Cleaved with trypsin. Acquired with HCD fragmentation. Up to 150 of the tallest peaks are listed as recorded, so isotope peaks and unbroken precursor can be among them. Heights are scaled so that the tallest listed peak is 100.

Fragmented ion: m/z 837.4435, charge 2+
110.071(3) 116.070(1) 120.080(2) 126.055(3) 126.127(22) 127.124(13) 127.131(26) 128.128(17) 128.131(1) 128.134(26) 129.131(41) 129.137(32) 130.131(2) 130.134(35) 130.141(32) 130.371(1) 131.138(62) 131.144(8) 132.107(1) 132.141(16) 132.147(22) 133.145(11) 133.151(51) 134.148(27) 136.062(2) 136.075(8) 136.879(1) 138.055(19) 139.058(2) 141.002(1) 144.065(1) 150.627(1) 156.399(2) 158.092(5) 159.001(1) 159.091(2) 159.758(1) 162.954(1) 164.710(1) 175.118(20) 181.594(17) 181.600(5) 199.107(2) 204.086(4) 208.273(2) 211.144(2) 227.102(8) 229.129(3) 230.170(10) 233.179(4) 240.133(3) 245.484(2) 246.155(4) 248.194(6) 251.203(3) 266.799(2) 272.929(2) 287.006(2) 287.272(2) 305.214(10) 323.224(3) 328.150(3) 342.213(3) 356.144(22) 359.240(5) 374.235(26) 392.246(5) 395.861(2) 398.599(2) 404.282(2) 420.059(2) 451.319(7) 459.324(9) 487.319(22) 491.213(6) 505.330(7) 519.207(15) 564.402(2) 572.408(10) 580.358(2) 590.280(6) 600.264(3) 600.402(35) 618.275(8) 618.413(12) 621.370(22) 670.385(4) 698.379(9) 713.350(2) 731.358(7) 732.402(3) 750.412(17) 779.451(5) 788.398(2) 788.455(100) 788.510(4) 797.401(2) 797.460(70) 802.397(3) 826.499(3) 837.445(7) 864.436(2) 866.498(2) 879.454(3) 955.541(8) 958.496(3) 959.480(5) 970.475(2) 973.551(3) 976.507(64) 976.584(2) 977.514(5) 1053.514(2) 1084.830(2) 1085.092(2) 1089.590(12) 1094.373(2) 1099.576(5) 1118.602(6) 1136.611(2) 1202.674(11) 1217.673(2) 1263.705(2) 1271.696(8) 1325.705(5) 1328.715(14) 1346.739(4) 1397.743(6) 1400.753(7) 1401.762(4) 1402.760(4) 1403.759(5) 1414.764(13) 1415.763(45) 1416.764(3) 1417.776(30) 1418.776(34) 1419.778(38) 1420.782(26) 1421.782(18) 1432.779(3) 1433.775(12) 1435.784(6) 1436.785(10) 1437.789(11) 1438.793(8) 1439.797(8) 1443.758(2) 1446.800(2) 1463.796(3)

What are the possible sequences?
[TMTpro]-S[Phospho]IIPEEYVLAR
Match confidence: 0.99

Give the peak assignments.
126.127 is tag reporter, 127.124 is tag reporter, 127.131 is tag reporter, 128.128 is tag reporter, 128.131 is tag reporter, 128.134 is tag reporter, 129.131 is tag reporter, 129.137 is tag reporter, 130.131 is tag reporter, 130.134 is tag reporter, 130.141 is tag reporter, 131.138 is tag reporter, 131.144 is tag reporter, 132.141 is tag reporter, 132.147 is tag reporter, 133.145 is tag reporter, 133.151 is tag reporter, 134.148 is tag reporter, 136.075 is Y immonium, 158.092 is y(1)-NH3, 175.118 is y(1), 229.129 is y(2)-NH3, 246.155 is y(2), 305.214 is cleaved tag, 342.213 is y(3)-NH3, 356.144 is int(PEE), 359.240 is y(3), 487.319 is b(2)-H3PO4, 519.207 is int(PEEY), 600.402 is b(3)-H3PO4, 618.275 is int(PEEYV), 621.370 is y(5), 670.385 is a(3), 698.379 is b(3), 731.358 is int(PEEYVL), 732.402 is y(6)-H2O, 750.412 is y(6), 788.455 is p-H3PO4++, 826.499 is b(5)-H3PO4, 837.445 is p++, 879.454 is y(7), 955.541 is b(6)-H3PO4, 958.496 is y(8)-H2O, 959.480 is y(8)-NH3, 976.507 is y(8), 977.514 is y(8) isotope, 1053.514 is b(6), 1089.590 is y(9), 1118.602 is b(7)-H3PO4, 1202.674 is y(10), 1217.673 is b(8)-H3PO4

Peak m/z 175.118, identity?
The ion y(1) gives the peak at m/z 175.118; it corresponds to the last residue (R), charge 1+.

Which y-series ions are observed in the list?
y1, y2, y3, y5, y6, y7, y8, y9 and y10.